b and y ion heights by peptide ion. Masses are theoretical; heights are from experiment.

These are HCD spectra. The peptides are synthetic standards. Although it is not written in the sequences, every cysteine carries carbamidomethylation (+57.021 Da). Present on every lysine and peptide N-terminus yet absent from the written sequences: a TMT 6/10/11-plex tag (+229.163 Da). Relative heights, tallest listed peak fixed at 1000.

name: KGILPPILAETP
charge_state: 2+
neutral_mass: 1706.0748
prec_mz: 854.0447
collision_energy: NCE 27
m_z: [116.071, 217.118, 589.407, 645.949, 681.468, 745.989, 757.534, 796.513, 837.472, 870.618, 1177.807, 1290.891, 1361.928, 1490.971]
h: [20, 50, 100, 200, 220, 660, 20, 1000, 60, 130, 30, 20, 10, 20]
annotation: ["y1", "y2", "b7 2+", "b8 2+", "b9 2+", "b10 2+", "b3", "b11 2+", "y8", "b4", "b7", "b8", "b9", "b10"]

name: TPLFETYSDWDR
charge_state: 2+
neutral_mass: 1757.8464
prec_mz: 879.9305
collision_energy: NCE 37
m_z: [175.119, 290.146, 331.218, 428.271, 476.225, 541.355, 591.252, 678.284, 688.423, 714.825, 817.466, 841.348, 918.513, 942.395, 1071.438, 1081.577, 1168.609, 1218.506, 1283.636, 1331.590, 1428.643]
h: [960, 60, 970, 10, 1000, 210, 50, 80, 140, 10, 190, 90, 110, 210, 120, 30, 20, 170, 120, 80, 530]
annotation: ["y1", "y2", "b1", "b2", "y3", "b3", "y4", "y5", "b4", "y11 2+", "b5", "y6", "b6", "y7", "y8", "b7", "b8", "y9", "b9", "y10", "y11"]

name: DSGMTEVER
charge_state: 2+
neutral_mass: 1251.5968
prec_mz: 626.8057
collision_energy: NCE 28
m_z: [175.119, 304.162, 345.197, 403.230, 432.229, 489.251, 532.273, 620.291, 633.320, 721.339, 764.361, 821.382, 850.381, 908.414, 949.450, 1078.492]
h: [970, 50, 380, 370, 80, 90, 30, 220, 50, 260, 40, 150, 1000, 690, 390, 510]
annotation: ["y1", "y2", "b1", "y3", "b2", "b3", "y4", "b4", "y5", "b5", "y6", "y7", "b6", "y8", "b7", "b8"]

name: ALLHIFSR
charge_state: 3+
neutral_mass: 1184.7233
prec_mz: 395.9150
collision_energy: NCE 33
m_z: [175.119, 262.151, 301.207, 330.185, 332.721, 389.263, 409.219, 414.291, 522.303, 527.375, 659.362, 664.434, 772.446]
h: [160, 90, 200, 160, 210, 20, 670, 720, 700, 1000, 100, 70, 10]
annotation: ["y1", "y2", "b1", "y5 2+", "b4 2+", "b5 2+", "y3", "b2", "y4", "b3", "y5", "b4", "y6"]

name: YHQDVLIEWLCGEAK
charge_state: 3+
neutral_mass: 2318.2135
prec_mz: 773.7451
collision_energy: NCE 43
m_z: [265.650, 329.679, 376.276, 387.193, 393.234, 436.727, 447.313, 493.269, 530.292, 576.355, 633.377, 658.351, 773.378, 793.408, 872.446, 906.492, 985.530, 1098.615, 1227.657]
h: [20, 80, 180, 1000, 70, 440, 160, 130, 120, 40, 120, 30, 150, 100, 70, 30, 50, 20, 20]
annotation: ["b2 2+", "b3 2+", "y1", "b4 2+", "b1", "b5 2+", "y2", "b6 2+", "b2", "y3", "y4", "b3", "b4", "y5", "b5", "y6", "b6", "b7", "b8"]

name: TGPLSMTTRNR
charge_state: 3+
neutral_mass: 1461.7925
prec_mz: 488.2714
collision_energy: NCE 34
m_z: [175.119, 273.659, 289.162, 324.183, 331.218, 388.239, 389.703, 433.219, 445.263, 485.292, 538.287, 546.311, 566.798, 587.826, 598.376, 644.848, 647.358, 685.408, 816.449, 865.431]
h: [980, 40, 80, 70, 160, 1000, 90, 130, 90, 50, 120, 80, 350, 190, 410, 470, 110, 450, 120, 40]
annotation: ["y1", "y4 2+", "y2", "y5 2+", "b1", "b2", "y6 2+", "y7 2+", "y3", "b3", "y9 2+", "y4", "y10 2+", "b9 2+", "b4", "b10 2+", "y5", "b5", "b6", "y7"]

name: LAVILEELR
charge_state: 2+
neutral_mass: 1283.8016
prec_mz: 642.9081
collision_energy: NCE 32
m_z: [175.119, 288.203, 343.254, 414.291, 417.246, 513.360, 546.288, 626.444, 659.372, 739.528, 772.456, 868.570, 871.525, 942.562, 997.613, 1110.697]
h: [370, 1000, 340, 230, 220, 290, 40, 350, 80, 220, 130, 270, 120, 310, 470, 70]
annotation: ["y1", "y2", "b1", "b2", "y3", "b3", "y4", "b4", "y5", "b5", "y6", "b6", "y7", "y8", "b7", "b8"]